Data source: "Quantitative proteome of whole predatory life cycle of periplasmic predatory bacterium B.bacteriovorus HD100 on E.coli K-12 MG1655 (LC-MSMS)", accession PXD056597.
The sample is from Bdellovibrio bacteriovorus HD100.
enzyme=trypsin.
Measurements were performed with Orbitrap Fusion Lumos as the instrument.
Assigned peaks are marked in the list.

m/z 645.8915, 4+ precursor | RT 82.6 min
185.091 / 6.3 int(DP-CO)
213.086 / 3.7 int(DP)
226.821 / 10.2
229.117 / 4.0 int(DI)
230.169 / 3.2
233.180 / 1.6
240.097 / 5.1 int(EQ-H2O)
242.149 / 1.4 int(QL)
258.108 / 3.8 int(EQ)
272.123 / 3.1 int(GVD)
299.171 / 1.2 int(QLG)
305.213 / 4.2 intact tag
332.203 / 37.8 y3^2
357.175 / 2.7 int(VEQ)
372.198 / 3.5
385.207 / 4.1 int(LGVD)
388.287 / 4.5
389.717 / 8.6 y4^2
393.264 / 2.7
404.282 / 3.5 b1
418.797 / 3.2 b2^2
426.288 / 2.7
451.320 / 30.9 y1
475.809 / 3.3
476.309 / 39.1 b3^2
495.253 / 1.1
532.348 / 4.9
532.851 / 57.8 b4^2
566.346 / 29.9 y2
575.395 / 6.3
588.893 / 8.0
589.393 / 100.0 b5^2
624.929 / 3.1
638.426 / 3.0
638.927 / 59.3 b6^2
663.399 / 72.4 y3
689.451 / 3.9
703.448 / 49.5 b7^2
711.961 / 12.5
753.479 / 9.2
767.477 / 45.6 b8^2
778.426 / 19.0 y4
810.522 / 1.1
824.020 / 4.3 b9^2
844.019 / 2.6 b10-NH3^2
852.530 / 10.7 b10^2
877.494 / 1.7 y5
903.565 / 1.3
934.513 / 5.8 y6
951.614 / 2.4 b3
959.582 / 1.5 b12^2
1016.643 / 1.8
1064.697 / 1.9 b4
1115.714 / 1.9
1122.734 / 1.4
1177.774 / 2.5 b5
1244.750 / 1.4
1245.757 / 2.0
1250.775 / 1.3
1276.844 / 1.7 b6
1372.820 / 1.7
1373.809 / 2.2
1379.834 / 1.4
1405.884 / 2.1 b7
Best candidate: (tmtpro)-VK(tmtpro)DIIVEQLGVDPDK(tmtpro)
Confidence: 99%
Calculated mass: 2579.5356 Da; Precursor error: +0.5 ppm; Share of listed intensity explained: 86%; Species: Bdellovibrio bacteriovorus; Observed mass: 2579.537 Da